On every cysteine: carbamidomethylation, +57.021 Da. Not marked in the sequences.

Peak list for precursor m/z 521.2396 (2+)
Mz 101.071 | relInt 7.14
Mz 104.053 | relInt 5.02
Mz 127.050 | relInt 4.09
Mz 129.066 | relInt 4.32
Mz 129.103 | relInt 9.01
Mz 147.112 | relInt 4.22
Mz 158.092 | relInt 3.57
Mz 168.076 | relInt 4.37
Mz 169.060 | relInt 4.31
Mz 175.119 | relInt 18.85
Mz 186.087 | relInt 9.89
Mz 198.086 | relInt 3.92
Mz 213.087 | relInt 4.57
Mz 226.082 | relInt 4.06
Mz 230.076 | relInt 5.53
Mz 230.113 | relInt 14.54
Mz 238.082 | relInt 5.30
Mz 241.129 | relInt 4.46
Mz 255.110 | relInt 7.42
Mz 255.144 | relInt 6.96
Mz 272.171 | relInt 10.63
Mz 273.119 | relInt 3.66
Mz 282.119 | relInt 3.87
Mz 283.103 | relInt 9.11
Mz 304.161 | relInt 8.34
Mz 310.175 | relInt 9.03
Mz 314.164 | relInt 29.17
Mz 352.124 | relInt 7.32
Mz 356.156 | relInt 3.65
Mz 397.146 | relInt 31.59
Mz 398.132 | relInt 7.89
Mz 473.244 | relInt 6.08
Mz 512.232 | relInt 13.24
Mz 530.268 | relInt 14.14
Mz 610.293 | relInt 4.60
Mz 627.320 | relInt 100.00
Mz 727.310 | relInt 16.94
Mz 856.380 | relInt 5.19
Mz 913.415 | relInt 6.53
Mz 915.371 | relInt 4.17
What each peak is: 101.071: a1; 158.092: a2; 168.076: b2-H2O; 169.060: b2-NH3; 175.119: y1; 186.087: b2; 213.087: internal DP; 226.082: b3-NH3; 230.076: internal GGD; 255.144: y2-NH3; 272.171: y2; 282.119: b4-H2O; 283.103: b4-NH3; 314.164: y6++; 356.156: internal PGSN; 397.146: b5-H2O; 398.132: b5-NH3; 473.244: y4; 512.232: prec-H2O++; 530.268: y5; 610.293: y6-NH3; 627.320: y6; 913.415: y10
Top candidate: QGGGDPGSNPR
Reliability: very strong, 99%
Theoretical neutral mass: 1040.4635 Da
Mass error: +1.1 ppm
Matched intensity: 73%
Cleavages seen: 7 of 10

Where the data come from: Proteins were digested with trypsin. Measurements were performed with Q Exactive as the instrument.